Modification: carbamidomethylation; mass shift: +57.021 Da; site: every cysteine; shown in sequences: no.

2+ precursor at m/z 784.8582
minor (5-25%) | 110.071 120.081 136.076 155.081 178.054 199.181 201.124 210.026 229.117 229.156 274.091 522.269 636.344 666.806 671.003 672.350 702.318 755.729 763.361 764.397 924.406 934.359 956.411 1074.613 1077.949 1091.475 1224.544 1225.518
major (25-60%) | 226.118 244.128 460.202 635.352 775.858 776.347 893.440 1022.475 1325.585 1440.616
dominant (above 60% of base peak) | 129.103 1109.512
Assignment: KDTDSEEEIREAF
Probability correct: 0.99
Mass error: +1.1 ppm; Share of listed intensity explained: 61%; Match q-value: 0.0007; From protein: Calmodulin-1 (CALM1, P0DP23); Position in protein: 78-90; Protein's organism: Homo sapiens
Identified fragments:
ion	m/z
Imm-F	120.081
b(2)-H2O	226.118
b(2)	244.128
b(4)	460.202
y(4)	522.269
y(5)	635.352
b(11)++	666.806
b(12)++	702.318
y(6)	764.397
parent-H2O++	775.858
parent-NH3++	776.347
y(7)	893.440
b(8)	934.359
y(8)	1022.475
y(9)	1109.512
y(10)	1224.544
y(11)	1325.585
y(12)	1440.616

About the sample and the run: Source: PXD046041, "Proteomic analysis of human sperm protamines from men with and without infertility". Source organism: Homo sapiens. Recorded for this sample: material: sperm; extract: acid-extracted protamines, gel bands of protamine 1 and 2. Cleavage enzyme: chymotrypsin. Instrument for these spectra: Orbitrap Fusion Lumos.